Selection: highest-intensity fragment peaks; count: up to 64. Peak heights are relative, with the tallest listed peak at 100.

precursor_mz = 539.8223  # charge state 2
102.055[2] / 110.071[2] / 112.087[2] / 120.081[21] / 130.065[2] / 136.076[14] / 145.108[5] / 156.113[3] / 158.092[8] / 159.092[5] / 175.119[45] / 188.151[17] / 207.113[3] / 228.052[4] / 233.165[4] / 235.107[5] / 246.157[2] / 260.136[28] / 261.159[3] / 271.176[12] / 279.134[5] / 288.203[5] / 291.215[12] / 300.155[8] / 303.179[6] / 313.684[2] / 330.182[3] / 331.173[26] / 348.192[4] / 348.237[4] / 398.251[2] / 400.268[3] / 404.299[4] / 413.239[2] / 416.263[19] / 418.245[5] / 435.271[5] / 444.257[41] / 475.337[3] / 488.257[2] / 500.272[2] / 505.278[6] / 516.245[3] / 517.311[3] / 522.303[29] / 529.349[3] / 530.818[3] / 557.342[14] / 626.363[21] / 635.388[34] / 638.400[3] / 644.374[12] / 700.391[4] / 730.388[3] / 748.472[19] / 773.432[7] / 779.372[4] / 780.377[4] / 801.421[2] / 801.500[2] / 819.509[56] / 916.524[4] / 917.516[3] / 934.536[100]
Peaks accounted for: y(1) (175.12) | y(2) (288.20) | y(3) (435.27) | y(4) (522.30) | y(5) (635.39) | y(6) (748.47) | y(7) (819.51) | b(1) (260.14) | b(2) (331.17) | b(3) (444.26) | b(4) (557.34) | b(5) (644.37) | y(1)-NH3 (158.09) | y(2)-NH3 (271.18) | y(3)-NH3 (418.25) | y(4)-NH3 (505.28) | y(7)-H2O (801.50) | b(5)-H2O (626.36) | b(6)-H2O (773.43) | a(2) (303.18) | a(3) (416.26) | a(4) (529.35) | p-H2O^2 (530.82) | int SF-CO (207.11) | int FL-CO (233.17) | int SF (235.11) | int FL (261.16) | int ISF-H2O (330.18) | int ISF (348.19) | immonium R-NH3 (112.09) | immonium F (120.08) | whole tag (145.11)
First choice: [iTRAQ4plex]-DALISFLR - almost certain, 99%
Mods: an iTRAQ 4-plex tag on the N-terminus
Chemical formula: C47[13C]3H83N12[15N]O13
Calculated mass: 1077.6304 Da
Error: -0.4 ppm
Protein: N-acetylneuraminate lyase (Npl, Q9DCJ9)
Protein's organism: Mus musculus
Neutral mass: 1077.630 Da

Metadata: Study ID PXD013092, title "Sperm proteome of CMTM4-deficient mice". This one is from Mus musculus. Sample conditions: material: sperm; itraq mix: Cmtm4 knockout and wild type. Protease: trypsin. Run on Q Exactive.